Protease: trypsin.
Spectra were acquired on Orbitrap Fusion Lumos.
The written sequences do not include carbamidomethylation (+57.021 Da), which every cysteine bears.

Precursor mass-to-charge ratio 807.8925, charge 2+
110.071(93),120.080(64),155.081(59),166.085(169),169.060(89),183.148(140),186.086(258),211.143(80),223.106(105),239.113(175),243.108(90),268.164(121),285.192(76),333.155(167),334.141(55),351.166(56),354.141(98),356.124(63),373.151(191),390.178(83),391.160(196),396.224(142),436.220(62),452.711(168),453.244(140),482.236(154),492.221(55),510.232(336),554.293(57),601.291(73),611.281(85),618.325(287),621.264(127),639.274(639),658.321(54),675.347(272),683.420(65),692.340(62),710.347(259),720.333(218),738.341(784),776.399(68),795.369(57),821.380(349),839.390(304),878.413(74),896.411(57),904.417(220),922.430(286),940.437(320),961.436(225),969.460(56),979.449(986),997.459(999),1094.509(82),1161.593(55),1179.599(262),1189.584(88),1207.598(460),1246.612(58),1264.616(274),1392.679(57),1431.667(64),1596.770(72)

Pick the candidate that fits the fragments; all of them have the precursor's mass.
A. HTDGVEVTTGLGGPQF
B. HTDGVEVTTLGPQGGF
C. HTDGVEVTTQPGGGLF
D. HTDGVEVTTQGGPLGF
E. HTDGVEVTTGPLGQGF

E, which is HTDGVEVTTGPLGQGF. b and y ions matched: 12 for A, 13 for B, 10 for C, 12 for D and 18 for E.

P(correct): 0.99
Peak labels: 110.071 (Imm-H); 120.080 (Imm-F); 155.081 (int. GP); 166.085 (y1); 183.148 (int. PL-CO); 186.086 (int. GQ); 211.143 (int. PL); 223.106 (y2); 239.113 (b2); 243.108 (int. GQG); 268.164 (int. GPL); 333.155 (y3-H2O); 334.141 (y3-NH3); 351.166 (y3); 354.141 (b3); 390.178 (y4-H2O); 391.160 (y4-NH3); 396.224 (int. PLGQ); 453.244 (int. PLGQG); 482.236 (a5); 492.221 (b5-H2O); 510.232 (b5); 611.281 (a6); 618.325 (y6); 621.264 (b6-H2O); 639.274 (b6); 658.321 (y7-NH3); 675.347 (y7); 710.347 (a7); 720.333 (b7-H2O); 738.341 (b7); 776.399 (y8); 821.380 (b8-H2O); 839.390 (b8); 922.430 (b9-H2O); 940.437 (b9); 969.460 (a10); 979.449 (b10-H2O); 997.459 (b10); 1094.509 (b11); 1179.599 (a12); 1189.584 (b12-H2O); 1207.598 (b12); 1246.612 (b13-H2O); 1264.616 (b13); 1392.679 (b14)